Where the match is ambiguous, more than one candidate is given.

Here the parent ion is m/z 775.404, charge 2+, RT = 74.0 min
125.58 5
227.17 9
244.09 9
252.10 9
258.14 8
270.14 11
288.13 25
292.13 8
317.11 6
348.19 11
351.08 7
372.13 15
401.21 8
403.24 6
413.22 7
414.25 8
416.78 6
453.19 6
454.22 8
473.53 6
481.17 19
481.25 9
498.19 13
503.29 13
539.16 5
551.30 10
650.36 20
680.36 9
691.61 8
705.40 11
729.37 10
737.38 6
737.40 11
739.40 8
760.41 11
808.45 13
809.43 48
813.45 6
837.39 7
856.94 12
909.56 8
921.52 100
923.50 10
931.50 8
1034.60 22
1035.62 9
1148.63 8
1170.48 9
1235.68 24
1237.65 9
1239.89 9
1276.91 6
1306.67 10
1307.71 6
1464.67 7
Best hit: DQASNILASFGLSAR
ID confidence: 99%
PTMs: none
Measured neutral mass: 1548.793 Da
Labelled peaks: 921.52 is y9, 1235.68 is y12, 1034.60 is y10, 650.36 is y6, 498.19 is b5-H2O, 808.45 is y8, 503.29 is y5, 737.40 is y7, 244.09 is b2, 1148.63 is y11, 258.14 is GLS internal

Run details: The study profiles minor glycan signatures in recombinant adeno-associated virus preparations across serotypes using lectin microarrays and LC-MS/MS glycoproteomics. Runs compare Urtica dioica lectin (UDA) single-step protein-level enrichment with UDA protein/glycopeptide dual enrichment around Asp-N digestion, on vectors of different serotypes including empty capsids. Recorded for this sample: organism: adeno-associated virus (recombinant vector); strain: AAV serotype 5; material: purified recombinant AAV vector preparation. The enzyme used for digestion was Asp-N. The data come from timsTOF fleX MALDI-2.